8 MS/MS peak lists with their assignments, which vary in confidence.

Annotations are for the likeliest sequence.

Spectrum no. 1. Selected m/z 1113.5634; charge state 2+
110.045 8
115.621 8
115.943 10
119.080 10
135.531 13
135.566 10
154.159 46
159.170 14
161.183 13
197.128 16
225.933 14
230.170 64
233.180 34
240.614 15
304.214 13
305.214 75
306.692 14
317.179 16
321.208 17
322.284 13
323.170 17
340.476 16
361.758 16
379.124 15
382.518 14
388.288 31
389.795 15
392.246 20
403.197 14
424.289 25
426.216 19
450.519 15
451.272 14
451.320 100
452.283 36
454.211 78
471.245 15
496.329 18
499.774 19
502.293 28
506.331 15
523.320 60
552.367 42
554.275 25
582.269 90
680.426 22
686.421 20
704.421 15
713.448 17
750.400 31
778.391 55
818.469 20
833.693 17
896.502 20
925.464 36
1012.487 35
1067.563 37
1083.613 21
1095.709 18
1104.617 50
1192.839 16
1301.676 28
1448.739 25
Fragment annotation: {"305.214": "intact tag", "426.216": "a1", "451.320": "y1", "454.211": "b1", "552.367": "y2", "554.275": "a2", "582.269": "b2", "680.426": "y3", "750.400": "a4", "778.391": "b4", "896.502": "y5", "925.464": "b5", "1012.487": "b6", "1067.563": "y7", "1301.676": "y9", "1448.739": "y10"}
Best candidate: [+304.2071]-C[+45.9877]QPVFSFGNSEQTK[+304.2071]
Confidence in the match: 90%

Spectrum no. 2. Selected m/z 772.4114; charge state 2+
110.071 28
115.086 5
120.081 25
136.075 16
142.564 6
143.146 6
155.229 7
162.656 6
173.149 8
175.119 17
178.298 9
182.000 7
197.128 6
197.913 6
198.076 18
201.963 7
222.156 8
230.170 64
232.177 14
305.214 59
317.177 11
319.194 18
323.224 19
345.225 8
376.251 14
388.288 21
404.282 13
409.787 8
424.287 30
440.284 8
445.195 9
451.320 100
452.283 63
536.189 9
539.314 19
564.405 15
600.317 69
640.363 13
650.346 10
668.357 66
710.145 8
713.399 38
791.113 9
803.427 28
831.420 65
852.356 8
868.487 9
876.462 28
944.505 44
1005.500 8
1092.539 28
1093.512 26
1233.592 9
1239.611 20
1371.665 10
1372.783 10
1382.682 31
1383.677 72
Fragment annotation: {"120.081": "F immonium", "136.075": "Y immonium", "305.214": "intact tag", "424.287": "a1", "451.320": "y1", "452.283": "b1", "539.314": "b2", "600.317": "y2", "640.363": "a3", "650.346": "b3-H2O", "668.357": "b3", "713.399": "y3", "803.427": "a4", "831.420": "b4", "876.462": "y4", "944.505": "b5", "1005.500": "y5", "1092.539": "y6"}
Best candidate: [+304.2071]-FSEYLC[+45.9877]K[+304.2071]
Confidence in the match: 90%

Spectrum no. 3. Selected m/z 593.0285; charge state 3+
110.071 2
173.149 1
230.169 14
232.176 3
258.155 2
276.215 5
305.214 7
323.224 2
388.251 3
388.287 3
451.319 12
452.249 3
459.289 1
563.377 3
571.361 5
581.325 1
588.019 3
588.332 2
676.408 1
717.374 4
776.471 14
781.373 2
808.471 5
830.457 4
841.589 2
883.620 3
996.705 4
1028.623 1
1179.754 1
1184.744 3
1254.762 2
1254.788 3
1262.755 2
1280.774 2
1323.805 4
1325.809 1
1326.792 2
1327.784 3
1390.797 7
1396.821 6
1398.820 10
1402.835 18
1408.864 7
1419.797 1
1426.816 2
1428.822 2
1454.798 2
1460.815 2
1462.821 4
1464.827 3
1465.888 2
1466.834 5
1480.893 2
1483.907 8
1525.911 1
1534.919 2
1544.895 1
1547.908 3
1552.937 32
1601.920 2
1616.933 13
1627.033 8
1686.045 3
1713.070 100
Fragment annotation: {"305.214": "intact tag", "451.319": "y1", "563.377": "y4(2+)", "781.373": "b4", "883.620": "y2", "996.705": "y3", "1254.788": "y5"}
Best candidate: [TMTpro]-SMEEIK[TMTpro]K[TMTpro]
Confidence in the match: 45%
Runners-up: [TMTpro]-M[Oxidation]EEAIK[TMTpro]K[TMTpro] (prob. 45%)
Another sequence also explains some of the peaks.

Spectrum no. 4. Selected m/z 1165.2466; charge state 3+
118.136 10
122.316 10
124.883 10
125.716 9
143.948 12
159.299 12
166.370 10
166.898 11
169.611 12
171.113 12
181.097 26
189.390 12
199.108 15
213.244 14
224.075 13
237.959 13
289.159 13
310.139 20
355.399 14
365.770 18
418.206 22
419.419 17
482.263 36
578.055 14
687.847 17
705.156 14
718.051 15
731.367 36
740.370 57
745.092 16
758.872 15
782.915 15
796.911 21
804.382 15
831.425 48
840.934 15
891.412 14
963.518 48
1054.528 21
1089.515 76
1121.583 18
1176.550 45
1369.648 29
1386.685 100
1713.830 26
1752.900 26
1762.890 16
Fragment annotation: {"171.113": "LG internal", "181.097": "TP-H2O internal", "199.108": "TP internal", "289.159": "y2", "418.206": "y3", "482.263": "b6(2+)", "687.847": "b11-H2O(2+)", "731.367": "b12-H2O(2+)", "740.370": "b12(2+)", "796.911": "b13(2+)", "804.382": "y7", "831.425": "b14-H2O(2+)", "891.412": "y8", "963.518": "b6", "1054.528": "b18(2+)", "1089.515": "y10", "1121.583": "b8", "1176.550": "y11", "1369.648": "y13-NH3", "1386.685": "y13", "1713.830": "y16", "1762.890": "b15-H2O"}
Best candidate: [TMTpro]-RSNSVDTGPSSSLSTPTEPLSPTSSLGEERN
Confidence in the match: 90%
Order taken from the database: R1-D6, T7-G8, P9-S12, S14-T15, P16-E18, P19-L20, P22-T23, S25-E28, R30-N31

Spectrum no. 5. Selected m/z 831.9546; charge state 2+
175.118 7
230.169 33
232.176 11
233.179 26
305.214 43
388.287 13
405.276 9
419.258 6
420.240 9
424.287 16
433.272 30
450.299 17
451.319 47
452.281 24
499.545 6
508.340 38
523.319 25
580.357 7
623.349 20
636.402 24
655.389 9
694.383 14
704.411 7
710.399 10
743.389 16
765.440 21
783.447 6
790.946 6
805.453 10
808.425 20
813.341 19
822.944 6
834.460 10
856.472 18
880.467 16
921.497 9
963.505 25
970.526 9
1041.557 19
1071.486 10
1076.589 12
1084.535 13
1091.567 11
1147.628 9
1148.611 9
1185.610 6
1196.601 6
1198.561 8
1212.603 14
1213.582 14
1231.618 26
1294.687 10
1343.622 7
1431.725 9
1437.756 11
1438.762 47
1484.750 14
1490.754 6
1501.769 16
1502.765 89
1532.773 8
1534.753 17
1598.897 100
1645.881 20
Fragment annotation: {"305.214": "intact tag", "424.287": "a1", "451.319": "y1", "452.281": "b1", "508.340": "y2", "523.319": "b2", "636.402": "b3", "765.440": "y4", "822.944": "parent-H2O(2+)", "834.460": "b5-CH4SO", "880.467": "y5", "963.505": "y6-CH4SO", "1076.589": "y7-CH4SO", "1091.567": "b7-CH4SO", "1147.628": "y8-CH4SO"}
Best candidate: [TMTpro]-FALM[Oxidation]DEQGK[TMTpro]
Confidence in the match: 99%
Order taken from the database: E6-Q7

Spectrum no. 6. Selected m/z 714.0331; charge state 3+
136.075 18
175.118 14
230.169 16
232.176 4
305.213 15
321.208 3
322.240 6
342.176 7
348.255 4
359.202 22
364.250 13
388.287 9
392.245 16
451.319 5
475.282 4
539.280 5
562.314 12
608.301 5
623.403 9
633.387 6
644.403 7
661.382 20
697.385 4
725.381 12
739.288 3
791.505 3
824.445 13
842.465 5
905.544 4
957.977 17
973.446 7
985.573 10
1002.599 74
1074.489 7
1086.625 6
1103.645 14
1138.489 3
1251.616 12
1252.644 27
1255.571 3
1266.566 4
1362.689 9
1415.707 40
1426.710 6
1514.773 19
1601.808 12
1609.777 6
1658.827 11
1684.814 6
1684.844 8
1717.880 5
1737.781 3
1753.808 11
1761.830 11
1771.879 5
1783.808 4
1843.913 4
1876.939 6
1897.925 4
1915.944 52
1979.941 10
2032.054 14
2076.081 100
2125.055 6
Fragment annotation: {"136.075": "Y immonium", "175.118": "y1", "305.213": "intact tag", "342.176": "y3-NH3", "359.202": "y3", "364.250": "a1", "392.245": "b1", "475.282": "b2-CH4SO", "539.280": "b2", "562.314": "b3-CH4SO", "608.301": "b3-H2O", "644.403": "PNK[+304.2071] internal", "661.382": "b4-CH4SO", "697.385": "a4", "725.381": "b4", "791.505": "y4", "824.445": "b5-CH4SO", "905.544": "y5", "973.446": "b6-CH4SO", "985.573": "y6-NH3", "1002.599": "y6", "1074.489": "b7-CH4SO", "1086.625": "y7-NH3", "1103.645": "y7", "1138.489": "b7", "1252.644": "y8", "1415.707": "y9", "1514.773": "y10", "1601.808": "y11", "1684.844": "y12-CH4SO", "1717.880": "b10-CH4SO"}
Best candidate: [+304.2071]-SM[+15.9949]SVYC[+45.9877]TPNK[+304.2071]PSR
Confidence in the match: 90%

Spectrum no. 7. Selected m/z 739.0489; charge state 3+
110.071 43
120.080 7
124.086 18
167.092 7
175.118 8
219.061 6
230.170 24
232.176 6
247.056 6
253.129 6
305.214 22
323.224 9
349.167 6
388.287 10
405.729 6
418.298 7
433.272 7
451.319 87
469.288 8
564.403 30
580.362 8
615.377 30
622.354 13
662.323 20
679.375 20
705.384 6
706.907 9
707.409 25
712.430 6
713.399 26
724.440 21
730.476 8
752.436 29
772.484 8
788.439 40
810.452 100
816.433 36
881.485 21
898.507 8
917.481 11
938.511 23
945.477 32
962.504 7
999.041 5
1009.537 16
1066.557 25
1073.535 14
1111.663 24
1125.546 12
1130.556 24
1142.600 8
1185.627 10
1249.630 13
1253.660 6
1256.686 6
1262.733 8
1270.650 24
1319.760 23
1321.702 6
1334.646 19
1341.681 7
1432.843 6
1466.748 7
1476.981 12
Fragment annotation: {"110.071": "H immonium", "120.080": "F immonium", "219.061": "PC[+45.9877]-CO internal", "247.056": "PC[+45.9877] internal", "305.214": "intact tag", "405.729": "y4(2+)", "451.319": "y1", "564.403": "y2", "615.377": "b4-CH4SO", "622.354": "b3", "679.375": "b4", "713.399": "y3", "752.436": "b5-CH4SO", "788.439": "a5", "810.452": "y4", "816.433": "b5", "881.485": "y5", "917.481": "a6", "938.511": "y6", "945.477": "b6", "1009.537": "b7-CH4SO", "1066.557": "b8-CH4SO", "1073.535": "b7", "1130.556": "b8", "1142.600": "y8", "1270.650": "y9", "1334.646": "b10", "1341.681": "b11-CH4SO"}
Best candidate: [+304.2071]-M[+15.9949]GLGHEQGFGAPC[+45.9877]LK[+304.2071]
Confidence in the match: 90%

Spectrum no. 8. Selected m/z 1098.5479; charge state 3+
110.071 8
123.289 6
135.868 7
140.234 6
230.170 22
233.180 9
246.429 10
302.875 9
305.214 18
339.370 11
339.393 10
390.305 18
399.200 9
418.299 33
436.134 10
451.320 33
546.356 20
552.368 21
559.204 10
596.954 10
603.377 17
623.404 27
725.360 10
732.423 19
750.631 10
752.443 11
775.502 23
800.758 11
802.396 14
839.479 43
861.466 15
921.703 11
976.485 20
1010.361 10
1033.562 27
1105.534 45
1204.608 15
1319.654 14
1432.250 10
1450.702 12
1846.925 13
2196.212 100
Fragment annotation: {"110.071": "H immonium", "305.214": "intact tag", "390.305": "a1", "399.200": "NGNL internal", "418.299": "b1", "451.320": "y1", "546.356": "b3", "552.368": "y2", "603.377": "b4", "623.404": "y3", "725.360": "y11(2+)", "732.423": "b5", "752.443": "y4", "839.479": "y5", "861.466": "b6", "976.485": "b7", "1033.562": "y7", "1105.534": "b8", "1204.608": "b9"}
Best candidate: [TMTpro]-LGAGEEDEVNGNLLETDAEGHSEATK[TMTpro]
Confidence in the match: 99%
Order taken from the database: G2-A3, N10-E15, T16-E19, G20-H21

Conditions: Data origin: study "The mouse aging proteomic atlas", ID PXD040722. Material from Mus musculus was analysed. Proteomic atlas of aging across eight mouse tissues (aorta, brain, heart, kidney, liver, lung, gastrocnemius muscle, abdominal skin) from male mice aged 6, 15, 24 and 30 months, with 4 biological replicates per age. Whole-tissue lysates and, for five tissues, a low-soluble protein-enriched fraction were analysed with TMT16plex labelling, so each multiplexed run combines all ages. Cleaved with trypsin. Spectrometer: Orbitrap Fusion Lumos.